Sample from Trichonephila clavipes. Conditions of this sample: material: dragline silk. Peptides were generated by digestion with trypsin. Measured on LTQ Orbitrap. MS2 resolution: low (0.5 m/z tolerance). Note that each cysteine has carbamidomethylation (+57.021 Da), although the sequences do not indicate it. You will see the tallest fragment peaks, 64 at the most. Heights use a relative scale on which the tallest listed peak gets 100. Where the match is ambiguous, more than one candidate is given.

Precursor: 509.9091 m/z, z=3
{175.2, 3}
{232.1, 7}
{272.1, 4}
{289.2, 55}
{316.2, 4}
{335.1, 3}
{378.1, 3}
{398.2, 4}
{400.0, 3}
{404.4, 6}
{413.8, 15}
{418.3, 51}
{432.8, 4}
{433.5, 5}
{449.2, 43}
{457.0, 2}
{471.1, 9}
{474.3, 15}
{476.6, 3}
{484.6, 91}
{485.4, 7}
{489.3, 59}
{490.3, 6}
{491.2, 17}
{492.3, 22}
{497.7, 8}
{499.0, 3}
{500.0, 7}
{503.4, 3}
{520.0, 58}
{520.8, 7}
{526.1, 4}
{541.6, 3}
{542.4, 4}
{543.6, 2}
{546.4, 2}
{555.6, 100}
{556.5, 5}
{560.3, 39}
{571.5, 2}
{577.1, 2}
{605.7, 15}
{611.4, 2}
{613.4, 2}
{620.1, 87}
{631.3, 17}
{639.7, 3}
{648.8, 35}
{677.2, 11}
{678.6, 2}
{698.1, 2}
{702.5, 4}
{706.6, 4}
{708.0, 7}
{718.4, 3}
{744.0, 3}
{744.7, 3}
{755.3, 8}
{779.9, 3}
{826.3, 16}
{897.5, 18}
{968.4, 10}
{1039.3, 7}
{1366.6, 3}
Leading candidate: GPGGESGAAAAAAAAEGGR (prob. 99%)
Modified residues: none
Error: -1.2 ppm
Intensity explained: 79%
Bond coverage: 10 of 18
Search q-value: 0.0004
Precursor neutral mass: 1526.705 Da
Residues whose order the peaks leave open: G1-E5, S6-A10
Annotated peaks: y(1) 175.2; y(2) 232.1; y(3) 289.2; y(7)^2 316.2; b(5) 398.2; b(11)^2 or y(10)-H2O^2 413.8; y(4) 418.3; b(12)^2 449.2; y(5)-H2O 471.1; b(13)^2 484.6; y(5) 489.3; y(5) M+1 490.3; b(14)^2 520.0; b(15)^2 555.6; y(6) 560.3; b(16)-H2O^2 611.4; b(16)^2 620.1; y(7) 631.3; b(17)^2 648.8; b(18)^2 677.2; y(8) 702.5; b(10) 755.3; b(11) 826.3; b(12) 897.5; b(13) 968.4